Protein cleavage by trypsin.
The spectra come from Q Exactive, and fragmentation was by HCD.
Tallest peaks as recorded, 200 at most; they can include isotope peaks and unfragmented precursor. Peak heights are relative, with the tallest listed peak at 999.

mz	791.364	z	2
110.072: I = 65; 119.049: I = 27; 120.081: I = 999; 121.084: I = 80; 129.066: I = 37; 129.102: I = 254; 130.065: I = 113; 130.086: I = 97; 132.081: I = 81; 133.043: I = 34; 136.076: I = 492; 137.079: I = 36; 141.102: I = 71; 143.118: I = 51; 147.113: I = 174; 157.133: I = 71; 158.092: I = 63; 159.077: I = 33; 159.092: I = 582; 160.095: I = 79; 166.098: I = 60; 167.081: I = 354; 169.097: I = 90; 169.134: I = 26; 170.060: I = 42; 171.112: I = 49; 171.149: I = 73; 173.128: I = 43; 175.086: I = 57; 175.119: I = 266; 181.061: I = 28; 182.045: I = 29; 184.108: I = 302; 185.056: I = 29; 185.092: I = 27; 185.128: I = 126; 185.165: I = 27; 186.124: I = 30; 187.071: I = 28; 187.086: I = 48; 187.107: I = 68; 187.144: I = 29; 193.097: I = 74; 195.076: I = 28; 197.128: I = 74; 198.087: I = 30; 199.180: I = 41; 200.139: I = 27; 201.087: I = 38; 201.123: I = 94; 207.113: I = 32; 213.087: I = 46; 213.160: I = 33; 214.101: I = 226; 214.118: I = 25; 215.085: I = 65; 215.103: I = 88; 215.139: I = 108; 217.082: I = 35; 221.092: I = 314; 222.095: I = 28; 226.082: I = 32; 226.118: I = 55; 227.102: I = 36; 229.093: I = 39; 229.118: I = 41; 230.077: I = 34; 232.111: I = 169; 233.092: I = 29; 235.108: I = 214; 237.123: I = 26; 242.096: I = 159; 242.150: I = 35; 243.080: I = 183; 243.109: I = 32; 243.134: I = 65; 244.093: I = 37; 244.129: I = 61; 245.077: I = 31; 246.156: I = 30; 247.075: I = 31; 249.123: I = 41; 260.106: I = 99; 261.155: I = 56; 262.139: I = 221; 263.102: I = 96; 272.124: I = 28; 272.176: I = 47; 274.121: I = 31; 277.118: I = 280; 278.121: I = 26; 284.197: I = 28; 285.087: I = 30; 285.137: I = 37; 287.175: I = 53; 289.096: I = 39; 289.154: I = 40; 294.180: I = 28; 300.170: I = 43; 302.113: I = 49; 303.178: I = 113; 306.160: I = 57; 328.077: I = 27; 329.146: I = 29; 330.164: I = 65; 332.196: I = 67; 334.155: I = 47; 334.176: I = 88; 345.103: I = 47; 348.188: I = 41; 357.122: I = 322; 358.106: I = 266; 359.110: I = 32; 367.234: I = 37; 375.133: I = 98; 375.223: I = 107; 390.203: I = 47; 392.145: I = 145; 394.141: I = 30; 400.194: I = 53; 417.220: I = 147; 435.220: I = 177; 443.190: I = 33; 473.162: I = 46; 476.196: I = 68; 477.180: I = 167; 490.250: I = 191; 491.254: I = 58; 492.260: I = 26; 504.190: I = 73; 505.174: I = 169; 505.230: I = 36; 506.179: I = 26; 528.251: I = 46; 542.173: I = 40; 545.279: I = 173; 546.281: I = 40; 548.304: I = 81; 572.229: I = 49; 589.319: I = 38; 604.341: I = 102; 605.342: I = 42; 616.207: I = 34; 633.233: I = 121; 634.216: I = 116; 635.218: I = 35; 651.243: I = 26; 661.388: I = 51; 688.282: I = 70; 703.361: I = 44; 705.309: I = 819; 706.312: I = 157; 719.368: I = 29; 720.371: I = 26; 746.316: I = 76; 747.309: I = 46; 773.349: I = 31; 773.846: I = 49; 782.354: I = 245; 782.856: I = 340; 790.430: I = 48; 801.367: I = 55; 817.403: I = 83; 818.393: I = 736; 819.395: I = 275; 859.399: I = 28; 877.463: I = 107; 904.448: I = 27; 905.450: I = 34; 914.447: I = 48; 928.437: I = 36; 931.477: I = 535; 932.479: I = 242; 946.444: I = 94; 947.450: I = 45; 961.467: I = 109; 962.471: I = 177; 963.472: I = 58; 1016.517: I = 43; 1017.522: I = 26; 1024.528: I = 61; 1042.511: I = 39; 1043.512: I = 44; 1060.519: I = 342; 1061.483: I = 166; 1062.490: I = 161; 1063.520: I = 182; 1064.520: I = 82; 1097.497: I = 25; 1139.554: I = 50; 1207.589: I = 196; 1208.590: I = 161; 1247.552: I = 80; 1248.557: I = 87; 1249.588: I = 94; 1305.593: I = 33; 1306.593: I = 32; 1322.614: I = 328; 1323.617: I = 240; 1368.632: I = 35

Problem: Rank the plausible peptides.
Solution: QMDFELLC(cam)QNGAR
Reliability: secure, 99%
Alternatives: none found

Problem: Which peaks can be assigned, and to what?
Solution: 175.119 y1, 246.156 y2, 303.178 y3, 417.220 y4, 545.279 y5, 705.309 y6, 818.393 y7, 931.477 y8, 1060.519 y9, 1207.589 y10, 1322.614 y11, 260.106 b2, 375.133 b3, 651.243 b5, 158.092 y1-NH3, 400.194 y4-NH3, 528.251 y5-NH3, 688.282 y6-NH3, 801.367 y7-NH3, 914.447 y8-NH3, 1042.511 y9-H2O, 1305.593 y11-NH3, 242.096 b2-H2O, 243.080 b2-NH3, 357.122 b3-H2O, 358.106 b3-NH3, 504.190 b4-H2O, 505.174 b4-NH3, 633.233 b5-H2O, 634.216 b5-NH3, 746.316 b6-H2O, 859.399 b7-H2O, 232.111 a2, 782.354 parent-H2O^2, 129.066 int(GA), 215.139 int(EL-CO), 235.108 int(DF-CO), 243.109 int(QN), 243.134 int(EL), 247.075 int(MD), 249.123 int(FE-CO), 263.102 int(DF), 274.121 int(LC(cam)), 277.118 int(FE), 289.096 int(C(cam)Q), 390.203 int(FEL), 392.145 int(DFE), 394.141 int(MDF), 505.230 int(DFEL), 120.081 F immonium, 133.043 C(cam) immonium, 121.084 F immonium isotope, 278.121 int(FE) isotope, 359.110 b3-NH3 isotope, 506.179 b4-NH3 isotope, 546.281 y5 isotope, 635.218 b5-NH3 isotope, 706.312 y6 isotope, 782.856 parent-H2O^2 isotope, 819.395 y7 isotope, 932.479 y8 isotope, 1043.512 y9-H2O isotope, 1208.590 y10 isotope, 1306.593 y11-NH3 isotope, 1323.617 y11 isotope

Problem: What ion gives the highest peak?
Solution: The peak at m/z 120.081 is assigned to F immonium, which represents the immonium ion of phenylalanine.